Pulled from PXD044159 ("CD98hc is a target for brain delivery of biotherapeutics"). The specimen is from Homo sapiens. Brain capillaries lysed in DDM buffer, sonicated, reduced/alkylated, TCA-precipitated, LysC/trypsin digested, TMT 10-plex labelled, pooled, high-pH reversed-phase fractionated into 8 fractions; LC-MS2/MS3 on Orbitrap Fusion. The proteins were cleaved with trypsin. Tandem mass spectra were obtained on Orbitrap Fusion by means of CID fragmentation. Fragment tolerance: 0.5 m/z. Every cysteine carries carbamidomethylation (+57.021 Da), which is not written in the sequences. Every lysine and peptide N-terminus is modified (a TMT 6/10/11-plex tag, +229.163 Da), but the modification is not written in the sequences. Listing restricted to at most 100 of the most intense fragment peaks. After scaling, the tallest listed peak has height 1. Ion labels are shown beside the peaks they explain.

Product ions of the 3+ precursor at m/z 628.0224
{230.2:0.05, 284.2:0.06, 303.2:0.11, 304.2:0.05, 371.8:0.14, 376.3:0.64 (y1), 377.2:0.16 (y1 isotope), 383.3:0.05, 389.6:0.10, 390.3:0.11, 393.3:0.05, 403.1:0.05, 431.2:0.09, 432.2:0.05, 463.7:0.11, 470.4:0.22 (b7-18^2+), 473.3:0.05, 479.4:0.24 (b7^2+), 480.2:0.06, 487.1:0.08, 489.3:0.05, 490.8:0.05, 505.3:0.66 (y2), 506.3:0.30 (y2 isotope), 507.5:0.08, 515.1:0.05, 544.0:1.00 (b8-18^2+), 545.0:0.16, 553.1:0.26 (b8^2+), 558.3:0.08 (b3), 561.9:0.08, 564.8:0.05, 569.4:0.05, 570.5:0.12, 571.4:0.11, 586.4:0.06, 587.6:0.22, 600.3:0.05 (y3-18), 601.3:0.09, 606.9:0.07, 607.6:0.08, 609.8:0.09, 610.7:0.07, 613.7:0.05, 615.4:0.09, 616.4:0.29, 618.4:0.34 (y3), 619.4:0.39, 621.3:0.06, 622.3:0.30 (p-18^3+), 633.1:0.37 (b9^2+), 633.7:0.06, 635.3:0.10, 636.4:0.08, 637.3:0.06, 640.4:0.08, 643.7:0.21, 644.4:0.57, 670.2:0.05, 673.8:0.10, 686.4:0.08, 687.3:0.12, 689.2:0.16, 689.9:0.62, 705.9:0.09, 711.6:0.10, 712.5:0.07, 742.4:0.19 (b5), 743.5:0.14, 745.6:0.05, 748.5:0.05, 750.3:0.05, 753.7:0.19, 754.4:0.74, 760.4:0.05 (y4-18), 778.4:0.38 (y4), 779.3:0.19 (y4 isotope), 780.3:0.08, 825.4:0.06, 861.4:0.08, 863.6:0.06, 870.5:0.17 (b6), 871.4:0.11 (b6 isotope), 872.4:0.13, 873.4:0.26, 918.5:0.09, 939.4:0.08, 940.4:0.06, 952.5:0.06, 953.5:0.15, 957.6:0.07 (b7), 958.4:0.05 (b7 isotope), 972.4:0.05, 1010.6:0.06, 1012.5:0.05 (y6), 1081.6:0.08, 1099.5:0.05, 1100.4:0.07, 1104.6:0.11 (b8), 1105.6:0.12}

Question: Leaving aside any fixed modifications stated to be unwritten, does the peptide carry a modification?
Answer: No, none to report.

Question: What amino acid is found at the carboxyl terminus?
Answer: The residue is lysine (K).

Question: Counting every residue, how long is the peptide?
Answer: 12 residues.

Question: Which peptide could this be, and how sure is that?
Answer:
  VTQAIQSFCLEK - 0.99

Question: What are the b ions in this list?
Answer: b3, b5, b6, b7, b8 and b9.

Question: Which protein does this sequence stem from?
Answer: Double-strand break repair protein MRE11 (MRE11, P49959), residues 328 to 339.

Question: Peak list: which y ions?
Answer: y1, y2, y3, y4 and y6.